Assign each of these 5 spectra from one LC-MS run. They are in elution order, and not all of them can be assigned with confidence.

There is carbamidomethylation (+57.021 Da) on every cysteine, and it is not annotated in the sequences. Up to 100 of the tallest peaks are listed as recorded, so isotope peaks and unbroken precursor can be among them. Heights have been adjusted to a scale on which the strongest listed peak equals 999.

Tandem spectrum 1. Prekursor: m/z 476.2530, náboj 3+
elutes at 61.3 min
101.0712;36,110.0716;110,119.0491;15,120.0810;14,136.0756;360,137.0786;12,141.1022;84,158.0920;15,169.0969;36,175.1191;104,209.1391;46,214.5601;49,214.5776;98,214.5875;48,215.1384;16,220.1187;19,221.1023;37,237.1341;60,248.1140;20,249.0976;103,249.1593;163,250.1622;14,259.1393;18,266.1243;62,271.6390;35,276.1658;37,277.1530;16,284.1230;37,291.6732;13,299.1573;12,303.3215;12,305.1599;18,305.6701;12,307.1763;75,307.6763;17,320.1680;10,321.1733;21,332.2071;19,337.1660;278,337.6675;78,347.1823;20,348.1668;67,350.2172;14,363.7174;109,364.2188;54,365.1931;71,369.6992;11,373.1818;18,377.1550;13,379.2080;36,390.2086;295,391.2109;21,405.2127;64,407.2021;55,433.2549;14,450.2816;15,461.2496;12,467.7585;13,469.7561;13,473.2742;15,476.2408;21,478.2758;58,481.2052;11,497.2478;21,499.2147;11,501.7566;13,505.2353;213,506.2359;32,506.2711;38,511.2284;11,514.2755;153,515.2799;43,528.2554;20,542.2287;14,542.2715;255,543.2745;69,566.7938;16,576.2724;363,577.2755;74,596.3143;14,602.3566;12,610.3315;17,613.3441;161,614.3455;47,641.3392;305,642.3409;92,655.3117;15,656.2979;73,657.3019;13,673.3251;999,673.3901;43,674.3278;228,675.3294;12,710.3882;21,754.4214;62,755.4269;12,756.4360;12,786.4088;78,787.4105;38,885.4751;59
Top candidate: unknown
Observed mass: 1425.737 Da

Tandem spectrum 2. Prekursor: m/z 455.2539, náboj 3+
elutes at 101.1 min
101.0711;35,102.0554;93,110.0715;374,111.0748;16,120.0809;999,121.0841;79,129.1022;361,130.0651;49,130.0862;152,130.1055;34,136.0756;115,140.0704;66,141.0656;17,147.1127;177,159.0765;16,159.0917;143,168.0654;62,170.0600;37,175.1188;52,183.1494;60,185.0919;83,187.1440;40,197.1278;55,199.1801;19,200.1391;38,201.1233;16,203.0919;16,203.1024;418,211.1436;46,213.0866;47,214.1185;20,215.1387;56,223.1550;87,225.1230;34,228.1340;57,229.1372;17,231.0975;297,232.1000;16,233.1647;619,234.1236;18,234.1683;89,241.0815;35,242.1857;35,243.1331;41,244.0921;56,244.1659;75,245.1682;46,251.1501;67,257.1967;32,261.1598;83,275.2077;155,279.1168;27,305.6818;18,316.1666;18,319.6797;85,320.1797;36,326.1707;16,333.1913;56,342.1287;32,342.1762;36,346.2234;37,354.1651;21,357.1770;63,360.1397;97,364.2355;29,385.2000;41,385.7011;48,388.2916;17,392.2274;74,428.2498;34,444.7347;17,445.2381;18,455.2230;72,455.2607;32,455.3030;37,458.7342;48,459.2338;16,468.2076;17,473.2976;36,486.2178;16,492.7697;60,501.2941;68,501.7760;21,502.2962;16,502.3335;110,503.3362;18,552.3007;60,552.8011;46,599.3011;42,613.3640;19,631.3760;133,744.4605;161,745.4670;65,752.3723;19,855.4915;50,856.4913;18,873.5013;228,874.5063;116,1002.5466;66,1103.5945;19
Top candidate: HILHHMFIWK selected as M+2 (0.85)
Mods: none; Molecular formula: C67H96N18O11S; Cleavages seen: 8 of 9; Observed mass: 1362.740 Da (M+2 peak)
Fragment matches: y1 (147.1127), y2 (333.1913), b2 (251.1501), b3 (364.2355), b4 (501.2941), b5^2 (319.6797), b6^2 (385.2000), b7^2 (458.7342), y1-18 (129.1022), y1-17 (130.0862), y2-17 (316.1666), b3-18 (346.2234), a2 (223.1550), a4 (473.2976), immonium H (110.0715), immonium F (120.0809), immonium W (159.0917), immonium H iso1 (111.0748), immonium F iso1 (121.0841), y1-18 iso1 (130.1055), b5^2 iso1 (320.1797), b6^2 iso1 (385.7011), b7^2 iso1 (459.2338), b4 iso1 (502.2962)

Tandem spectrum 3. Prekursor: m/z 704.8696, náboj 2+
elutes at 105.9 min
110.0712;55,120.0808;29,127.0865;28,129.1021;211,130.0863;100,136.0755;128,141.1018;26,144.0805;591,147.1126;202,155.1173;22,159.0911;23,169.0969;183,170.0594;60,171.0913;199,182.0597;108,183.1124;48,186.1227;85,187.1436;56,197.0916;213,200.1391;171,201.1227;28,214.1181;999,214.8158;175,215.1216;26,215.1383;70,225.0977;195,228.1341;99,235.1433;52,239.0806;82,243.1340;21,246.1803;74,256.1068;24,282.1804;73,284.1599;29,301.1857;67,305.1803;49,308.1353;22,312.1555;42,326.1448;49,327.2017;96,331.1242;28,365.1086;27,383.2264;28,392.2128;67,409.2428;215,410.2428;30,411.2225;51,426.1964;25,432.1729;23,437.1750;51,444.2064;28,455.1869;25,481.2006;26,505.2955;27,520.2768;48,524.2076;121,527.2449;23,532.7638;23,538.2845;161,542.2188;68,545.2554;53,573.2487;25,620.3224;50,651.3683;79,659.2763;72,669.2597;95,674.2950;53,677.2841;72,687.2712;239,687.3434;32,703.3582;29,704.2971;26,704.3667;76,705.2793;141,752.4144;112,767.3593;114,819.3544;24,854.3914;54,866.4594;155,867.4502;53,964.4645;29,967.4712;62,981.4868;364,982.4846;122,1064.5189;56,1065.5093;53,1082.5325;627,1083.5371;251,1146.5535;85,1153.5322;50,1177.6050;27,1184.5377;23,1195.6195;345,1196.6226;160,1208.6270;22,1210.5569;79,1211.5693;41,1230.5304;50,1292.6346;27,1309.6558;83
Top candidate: VNLTTNS(+27.99)LEYVK (0.45); or VNLTT(+27.99)NSLEYVK (0.40)
Observed mass: 1407.725 Da
Fragment matches (best match): y1 (147.1126), y2 (246.1803), y3 (409.2428), y4 (538.2845), y5 (651.3683), y8 (981.4868), y9 (1082.5325), y10 (1195.6195), y11 (1309.6558), b2 (214.1181), b3 (327.2017), y1-18 (129.1021), y1-17 (130.0863), y3-17 (392.2128), y4-18 (520.2768), y8-17 (964.4645), y9-18 (1064.5189), y9-17 (1065.5093), y9-18^2 (532.7638), y10-18 (1177.6050), y11-17 (1292.6346), b2-17 (197.0916), b4-17 (411.2225), a2 (186.1227), LT-28 internal (187.1436), NL-28 internal (200.1391), LT internal (215.1383), NL internal (228.1341), LE internal (243.1340), TNS(+27.99) internal (331.1242), TTNS(+27.99) internal (432.1729), TNS(+27.99)L internal (444.2064), immonium Y (136.0755), b2 iso1 (215.1216), y3 iso1 (410.2428), y8 iso1 (982.4846), y9 iso1 (1083.5371), y10 iso1 (1196.6226)

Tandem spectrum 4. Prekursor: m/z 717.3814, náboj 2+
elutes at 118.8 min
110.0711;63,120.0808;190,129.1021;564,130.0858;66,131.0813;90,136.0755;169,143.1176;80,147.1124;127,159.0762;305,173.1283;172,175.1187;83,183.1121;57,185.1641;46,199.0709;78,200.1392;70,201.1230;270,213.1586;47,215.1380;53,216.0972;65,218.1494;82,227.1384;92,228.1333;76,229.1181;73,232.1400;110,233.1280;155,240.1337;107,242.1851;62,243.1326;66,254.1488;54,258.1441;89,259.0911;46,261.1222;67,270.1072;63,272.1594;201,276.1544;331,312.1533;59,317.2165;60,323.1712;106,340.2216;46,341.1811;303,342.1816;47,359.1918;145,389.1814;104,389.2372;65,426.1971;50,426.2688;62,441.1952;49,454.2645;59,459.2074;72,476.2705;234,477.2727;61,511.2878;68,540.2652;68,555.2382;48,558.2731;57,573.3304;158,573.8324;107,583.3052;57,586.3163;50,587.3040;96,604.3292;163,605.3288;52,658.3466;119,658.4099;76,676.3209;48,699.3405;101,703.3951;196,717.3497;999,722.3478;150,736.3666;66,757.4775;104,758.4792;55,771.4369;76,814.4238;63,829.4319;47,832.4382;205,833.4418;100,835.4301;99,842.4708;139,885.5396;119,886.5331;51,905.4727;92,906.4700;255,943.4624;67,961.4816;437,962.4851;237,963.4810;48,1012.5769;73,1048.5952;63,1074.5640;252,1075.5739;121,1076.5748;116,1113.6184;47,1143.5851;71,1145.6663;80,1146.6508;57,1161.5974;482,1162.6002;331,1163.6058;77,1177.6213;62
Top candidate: TGLSLEEVQSLKE selected as M+1 (0.99)
Mods: none; Molecular formula: C61H105N15O24; Cleavages seen: 10 of 12; Observed mass: 1432.748 Da (M+1 peak)
Fragment matches: y2 (276.1544), y3 (389.2372), y4 (476.2705), y5 (604.3292), y6 (703.3951), y7 (832.4382), y8 (961.4816), y9 (1074.5640), y10 (1161.5974), b2 (159.0762), b3 (272.1594), b4 (359.1918), b8 (829.4319), y2-18 (258.1441), y5-18 (586.3163), y5-17 (587.3040), y7-18 (814.4238), y8-18 (943.4624), y10-18 (1143.5851), b3-18 (254.1488), b4-18 (341.1811), b5-18 (454.2645), b6-18 (583.3052), a2 (131.0813), SLEE internal (459.2074), b4-18 iso1 (342.1816), y4 iso1 (477.2727), y5 iso1 (605.3288), y7 iso1 (833.4418), y8 iso1 (962.4851), y8 iso2 (963.4810), y9 iso1 (1075.5739), y9 iso2 (1076.5748), y10 iso1 (1162.6002), y10 iso2 (1163.6058)

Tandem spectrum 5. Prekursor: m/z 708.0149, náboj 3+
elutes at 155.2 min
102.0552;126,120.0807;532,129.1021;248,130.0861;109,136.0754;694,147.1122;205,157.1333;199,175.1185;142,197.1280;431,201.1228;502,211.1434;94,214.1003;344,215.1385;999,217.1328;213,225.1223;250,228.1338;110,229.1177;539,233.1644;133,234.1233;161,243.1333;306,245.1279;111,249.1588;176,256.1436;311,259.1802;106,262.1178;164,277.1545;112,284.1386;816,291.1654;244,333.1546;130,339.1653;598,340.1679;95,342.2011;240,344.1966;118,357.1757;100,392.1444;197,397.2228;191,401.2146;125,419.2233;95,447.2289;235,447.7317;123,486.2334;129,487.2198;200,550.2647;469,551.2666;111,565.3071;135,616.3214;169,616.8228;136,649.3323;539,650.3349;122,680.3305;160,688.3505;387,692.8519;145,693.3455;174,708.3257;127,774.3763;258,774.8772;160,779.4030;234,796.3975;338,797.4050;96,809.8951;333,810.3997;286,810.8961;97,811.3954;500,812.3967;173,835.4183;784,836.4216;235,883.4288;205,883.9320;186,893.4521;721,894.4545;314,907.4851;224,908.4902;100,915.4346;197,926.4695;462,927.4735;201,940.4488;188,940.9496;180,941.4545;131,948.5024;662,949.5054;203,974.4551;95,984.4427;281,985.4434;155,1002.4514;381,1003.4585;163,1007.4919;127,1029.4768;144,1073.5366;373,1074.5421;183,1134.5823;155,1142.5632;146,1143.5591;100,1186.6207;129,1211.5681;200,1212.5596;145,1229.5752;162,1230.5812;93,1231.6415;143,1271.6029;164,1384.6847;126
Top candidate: ELNFAYLEINPFVMQGSK + a sodium ion in place of a proton (+21.982 Da) (site open) (0.90)
Observed mass: 2121.023 Da
Fragment matches: y1 (147.1122), y3 (291.1654), y4 (419.2233), y5 (550.2647), y6 (649.3323), y7 (796.3975), y8 (893.4521), y8^2 (447.2289), y9 (1007.4919), y11 (1271.6029), y12 (1384.6847), y12^2 (692.8519), y13^2 (774.3763), y14^2 (809.8951), y15^2 (883.4288), y16^2 (940.4488), b2 (243.1333), b3 (357.1757), b8 (1002.4514), b10 (1229.5752), y1-18 (129.1021), y1-17 (130.0861), y4-18 (401.2146), b2-18 (225.1223), b3-18 (339.1653), b4-18 (486.2334), b4-17 (487.2198), b8-18 (984.4427), b10-18 (1211.5681), a1 (102.0552), a2 (215.1385), a8 (974.4551), PF-28 internal (217.1328), LN internal (228.1338), NF-28 internal (234.1233), PF internal (245.1279), YL-28 internal (249.1588), NF internal (262.1178), YL internal (277.1545), NFA internal (333.1546), PFV internal (344.1966), immonium F (120.0807), immonium Y (136.0754), b3-18 iso1 (340.1679), y8^2 iso1 (447.7317), y5 iso1 (551.2666), y6 iso1 (650.3349), y13^2 iso1 (774.8772), y7 iso1 (797.4050), y14^2 iso1 (810.3997), y14^2 iso2 (810.8961), y15^2 iso1 (883.9320), y8 iso1 (894.4545), y16^2 iso1 (940.9496), y16^2 iso2 (941.4545), b8-18 iso1 (985.4434), b8 iso1 (1003.4585), b10 iso1 (1230.5812)

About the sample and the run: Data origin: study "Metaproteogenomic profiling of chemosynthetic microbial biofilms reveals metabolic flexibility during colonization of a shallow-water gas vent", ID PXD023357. Conditions of this sample: organism: microbial mat metagenome (Epsilon- and Gammaproteobacteria); material: filamentous microbial biofilm; setting: shallow-water marine gas vent, about 3 m depth; extract: total protein, Laemmli buffer and urea, in-gel trypsin digest; method: label-free nanoLC-MS/MS, C18, Q Exactive HF, data-dependent acquisition. The digestion used trypsin.